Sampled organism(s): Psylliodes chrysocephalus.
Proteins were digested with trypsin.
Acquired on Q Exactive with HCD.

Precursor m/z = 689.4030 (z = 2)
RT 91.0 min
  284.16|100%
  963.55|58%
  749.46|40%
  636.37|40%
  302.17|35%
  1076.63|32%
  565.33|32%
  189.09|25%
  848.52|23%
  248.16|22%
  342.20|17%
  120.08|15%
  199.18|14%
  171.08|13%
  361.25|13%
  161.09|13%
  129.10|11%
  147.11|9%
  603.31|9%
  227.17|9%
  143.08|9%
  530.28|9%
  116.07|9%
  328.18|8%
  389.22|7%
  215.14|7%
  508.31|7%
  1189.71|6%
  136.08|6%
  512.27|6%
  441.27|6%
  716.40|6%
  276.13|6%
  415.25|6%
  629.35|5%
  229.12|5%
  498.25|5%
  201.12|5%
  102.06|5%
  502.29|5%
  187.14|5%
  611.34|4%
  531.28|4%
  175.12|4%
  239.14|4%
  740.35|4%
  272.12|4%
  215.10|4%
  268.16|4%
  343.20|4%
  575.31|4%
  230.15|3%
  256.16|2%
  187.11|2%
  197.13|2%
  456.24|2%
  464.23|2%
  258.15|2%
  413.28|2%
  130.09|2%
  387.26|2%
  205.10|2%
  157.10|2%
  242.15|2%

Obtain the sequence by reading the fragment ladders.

The precursor at m/z 689.4030, charge 2+, has a neutral mass of 1376.791 Da.

We read the y series from the C-terminus, starting from water plus a proton (19.018):
y1 147.11: +128.09 = K
y2 248.16: +101.05 = T
y3 361.25: +113.09 = L/I
y4 508.31: +147.06 = F
y5 565.33: +57.02 = G
y6 636.37: +71.04 = A
y7 749.46: +113.09 = L/I
y8 848.52: +99.06 = V
y9 963.55: +115.03 = D
y10 1076.63: +113.08 = L/I
Subtract the last y ion from the whole peptide (MH+): 301.17 = an unresolved gap

Starting from a proton (1.007), the b series reads from the N-terminus:
b2 189.09: +188.08 = perhaps S + T (order unknown)
b3 302.17: +113.08 = L/I
b4 415.25: +113.08 = L/I
b5 530.28: +115.03 = D
b6 629.35: +99.07 = V

Together the steps give [188.08 Da]LLDVLAGFLTK, with each open stretch written as its mass. Each L may be isoleucine.

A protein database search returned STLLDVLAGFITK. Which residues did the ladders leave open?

Gap 188.08 -> ST (188.080)
Calculated mass 1376.792 Da; observed 1376.791 Da.

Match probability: 0.99
Labelled peaks: b3-H2O (284.16); y9 (963.55); y7 (749.46); y6 (636.37); b3 (302.17); y10 (1076.63); y5 (565.33); b2 (189.09); y8 (848.52); y2 (248.16); int(LLD) (342.20); imm. F (120.08); int(LL-CO) (199.18); b2-H2O (171.08); y3 (361.25); a2 (161.09); y1-H2O (129.10); y1 (147.11); int(LL) (227.17); b5 (530.28); int(LDV) (328.18); int(LAGF) (389.22); int(TL) (215.14); y4 (508.31); b5-H2O (512.27); int(LLDV) (441.27); int(AGF) (276.13); b4 (415.25); b6 (629.35); int(LD) (229.12); int(LD-CO) (201.12); int(TL-CO) (187.14); b6-H2O (611.34); int(DV) (215.10); y2-H2O (230.15); int(DV-CO) (187.11); int(TL-H2O) (197.13); y1-NH3 (130.09); a4 (387.26); int(GF) (205.10); int(LAG) (242.15)